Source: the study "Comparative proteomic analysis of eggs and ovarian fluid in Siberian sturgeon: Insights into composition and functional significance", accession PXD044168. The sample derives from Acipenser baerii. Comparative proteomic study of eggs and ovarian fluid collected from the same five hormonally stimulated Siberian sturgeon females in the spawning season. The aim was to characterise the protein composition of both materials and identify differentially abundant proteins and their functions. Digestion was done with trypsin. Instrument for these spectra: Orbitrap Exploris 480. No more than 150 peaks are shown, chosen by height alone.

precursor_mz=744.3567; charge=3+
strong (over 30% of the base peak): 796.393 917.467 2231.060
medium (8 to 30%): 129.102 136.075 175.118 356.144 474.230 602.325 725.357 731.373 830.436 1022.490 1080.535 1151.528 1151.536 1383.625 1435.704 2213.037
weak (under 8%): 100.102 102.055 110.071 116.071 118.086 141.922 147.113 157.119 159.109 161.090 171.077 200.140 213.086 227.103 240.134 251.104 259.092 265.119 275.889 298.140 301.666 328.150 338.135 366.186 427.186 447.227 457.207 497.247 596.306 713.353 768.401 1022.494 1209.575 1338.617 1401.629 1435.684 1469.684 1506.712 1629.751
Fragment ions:
y(1) +R: 175.118
y(4) +PSD: 474.230
y(5) +K: 602.325
y(5)^2+: 301.666
y(6) +E: 731.373
y(6)^2+: 366.186
y(7) +V: 830.436
y(8) +S: 917.467
y(9) +Y: 1080.535
y(10) +E: 1209.575
y(11) +E: 1338.617
y(13) +AP: 1506.712
b(4): 497.247
b(6) +VE: 725.357
b(7) +A: 796.393
b(8)^2+ +P: 447.227
b(9) +E: 1022.490
b(10) +E: 1151.536
b(12) +YS: 1401.629
b(14) +VE: 1629.751
y(4)-NH3: 457.207
y(6)-H2O: 713.353
b(12)-H2O: 1383.625
a(7): 768.401
parent: 2231.060
PE internal: 227.103
YS internal: 251.104
EE internal: 259.092
EAP internal: 298.140
PEE-H2O internal: 338.135
PEE internal: 356.144
EAPE internal: 427.186
immonium E: 102.055
immonium Y: 136.075
First choice: RPNEVEAPEEYSVEKPSDR
How sure: secure
Elemental formula: C94H147N27O36
Calculated monoisotopic mass: 2230.0502 Da
Precursor error: -0.9 ppm
Explained intensity: 85%
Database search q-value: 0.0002
Source protein: Intracellular hyaluronan-binding protein 4-like (HABP4, A0AAD8LVU1)
Position in protein: 128-146
Neutral mass: 2230.048 Da